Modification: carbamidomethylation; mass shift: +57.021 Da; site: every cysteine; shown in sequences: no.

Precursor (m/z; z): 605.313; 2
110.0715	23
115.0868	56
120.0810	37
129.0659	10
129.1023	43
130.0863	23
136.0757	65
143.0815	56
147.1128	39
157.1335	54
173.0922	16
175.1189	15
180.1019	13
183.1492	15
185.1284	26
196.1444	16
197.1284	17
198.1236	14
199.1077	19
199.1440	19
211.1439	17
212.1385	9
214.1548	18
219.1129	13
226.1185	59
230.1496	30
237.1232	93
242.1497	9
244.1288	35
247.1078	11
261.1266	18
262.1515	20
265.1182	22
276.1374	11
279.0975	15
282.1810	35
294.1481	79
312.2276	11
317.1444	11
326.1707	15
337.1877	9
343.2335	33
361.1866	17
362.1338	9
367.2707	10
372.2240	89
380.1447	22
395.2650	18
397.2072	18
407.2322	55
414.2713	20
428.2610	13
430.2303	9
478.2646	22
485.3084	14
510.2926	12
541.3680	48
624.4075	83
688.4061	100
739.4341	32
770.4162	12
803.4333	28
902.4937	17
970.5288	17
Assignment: AATYDPLALM(+15.99)K, confident, 99%
Modified residues: oxidation on M10 | Calculated monoisotopic mass: 1208.6111 Da | Measured neutral mass: 1208.611 Da | Order not shown by the fragments: P6-L7
Peak annotations:
- 115.0868: a2
- 129.1023: y1-H2O
- 130.0863: y1-NH3
- 136.0757: imm(Y)
- 143.0815: b2
- 147.1128: y1
- 226.1185: b3-H2O
- 230.1496: y2-CH4SO
- 244.1288: b3
- 276.1374: y2-H2O
- 282.1810: PLA internal
- 294.1481: y2
- 326.1707: DPL internal
- 343.2335: y3-CH4SO
- 362.1338: TYD-H2O internal
- 380.1447: TYD internal
- 395.2650: PLAL internal
- 397.2072: DPLA internal
- 407.2322: y3
- 414.2713: y4-CH4SO
- 478.2646: y4
- 624.4075: y6-CH4SO
- 688.4061: y6
- 739.4341: y7-CH4SO
- 803.4333: y7
- 902.4937: y8-CH4SO

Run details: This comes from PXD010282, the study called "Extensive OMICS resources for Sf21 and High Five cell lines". The study's record names Spodoptera frugiperda and Trichoplusia ni. Experimental condition: strain: Sf21; material: cells; extract: tryptic peptides, high pH reversed-phase prefractionated; method: MaxQuant Andromeda peak list, HCD FTMS. The protease here was trypsin. Fragment m/z values are singly charged equivalents where a charge could be assigned, and as recorded otherwise.